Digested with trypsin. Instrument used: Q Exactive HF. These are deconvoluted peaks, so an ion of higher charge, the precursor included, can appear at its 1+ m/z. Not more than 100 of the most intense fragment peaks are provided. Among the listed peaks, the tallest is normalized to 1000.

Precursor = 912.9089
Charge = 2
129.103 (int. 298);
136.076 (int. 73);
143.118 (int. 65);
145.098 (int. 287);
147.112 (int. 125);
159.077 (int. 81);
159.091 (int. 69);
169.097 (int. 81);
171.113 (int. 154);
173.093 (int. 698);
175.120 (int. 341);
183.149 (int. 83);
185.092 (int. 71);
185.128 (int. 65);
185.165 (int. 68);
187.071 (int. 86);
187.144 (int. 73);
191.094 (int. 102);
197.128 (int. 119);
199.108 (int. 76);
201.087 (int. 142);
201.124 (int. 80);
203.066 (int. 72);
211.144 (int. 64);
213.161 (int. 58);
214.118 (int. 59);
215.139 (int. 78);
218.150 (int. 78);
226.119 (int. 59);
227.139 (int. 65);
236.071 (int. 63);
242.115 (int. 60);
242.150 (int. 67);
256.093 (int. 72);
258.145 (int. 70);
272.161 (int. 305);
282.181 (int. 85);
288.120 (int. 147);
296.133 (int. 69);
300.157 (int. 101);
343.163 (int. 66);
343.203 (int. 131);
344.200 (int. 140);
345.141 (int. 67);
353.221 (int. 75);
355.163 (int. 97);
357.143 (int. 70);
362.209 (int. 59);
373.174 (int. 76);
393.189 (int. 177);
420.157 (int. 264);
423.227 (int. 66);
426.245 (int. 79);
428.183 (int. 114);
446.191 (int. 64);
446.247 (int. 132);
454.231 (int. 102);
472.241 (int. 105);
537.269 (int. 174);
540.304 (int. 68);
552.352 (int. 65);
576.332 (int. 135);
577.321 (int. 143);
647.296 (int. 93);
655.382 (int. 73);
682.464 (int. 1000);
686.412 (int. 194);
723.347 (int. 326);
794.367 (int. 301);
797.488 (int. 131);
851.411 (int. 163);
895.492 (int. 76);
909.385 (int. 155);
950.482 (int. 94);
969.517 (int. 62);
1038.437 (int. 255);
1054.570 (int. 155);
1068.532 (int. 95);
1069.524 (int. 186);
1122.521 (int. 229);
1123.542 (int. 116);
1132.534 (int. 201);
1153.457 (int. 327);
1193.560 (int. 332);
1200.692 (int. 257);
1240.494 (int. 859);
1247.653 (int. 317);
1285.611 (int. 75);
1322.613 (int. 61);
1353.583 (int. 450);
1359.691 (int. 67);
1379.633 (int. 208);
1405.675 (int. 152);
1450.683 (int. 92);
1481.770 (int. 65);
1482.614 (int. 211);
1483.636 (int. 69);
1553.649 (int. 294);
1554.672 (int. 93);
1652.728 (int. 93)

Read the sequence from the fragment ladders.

The neutral mass of the precursor (m/z 912.9089, 2+) is 1823.803 Da.

y-ion series, C-terminus onward, starting at 19.018 (water plus a proton):
y1 147.112: +128.094 = K
y3 423.227: +276.115 = maybe E + F; order not shown
y4 537.269: +114.042 = N
y5 723.347: +186.078 = W
y6 851.411: +128.064 = Q
y7 950.482: +99.071 = V
y9 1122.521: +172.039 = maybe D + G; order not shown
y10 1193.560: +71.039 = A
y11 1322.613: +129.053 = E
y12 1379.633: +57.020 = G
y13 1450.683: +71.050 = A
y15 1652.728: +202.045 = maybe D + S; order not shown
From the final y ion to the whole peptide (MH+): 172.08 = maybe A + T; order not shown

b ions, from the N-terminus, starting at a proton (1.007):
b2 173.093: +172.086 = maybe A + T; order not shown
b3 288.120: +115.027 = D
b5 446.191: +158.071 = maybe A + S, or G + T; order not shown

The complement of y 1450.683 lies 87.01 from b 288.120: S

Putting the steps together: [172.086]DSAGEA[172.039]VQWN[276.115]K. This is not a full sequence.

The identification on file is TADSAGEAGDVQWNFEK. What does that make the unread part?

172.086 = TA (calculated 172.085)
172.039 = GD (calculated 172.048)
276.115 = FE (calculated 276.111)
Its calculated mass is 1823.796 Da, and the precursor gives 1823.803.

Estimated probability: 0.99
Explained peaks: {"147.112": "y1", "423.227": "y3", "537.269": "y4", "723.347": "y5", "851.411": "y6", "950.482": "y7", "1122.521": "y9", "1193.560": "y10", "1322.613": "y11", "1379.633": "y12", "1450.683": "y13", "1652.728": "y15", "173.093": "b2", "288.120": "b3", "446.191": "b5", "129.103": "y1-H2O", "258.145": "y2-H2O", "357.143": "b4-H2O", "428.183": "b5-H2O", "145.098": "a2", "343.163": "internal DVQ", "345.141": "internal ADSA", "159.091": "immonium W"}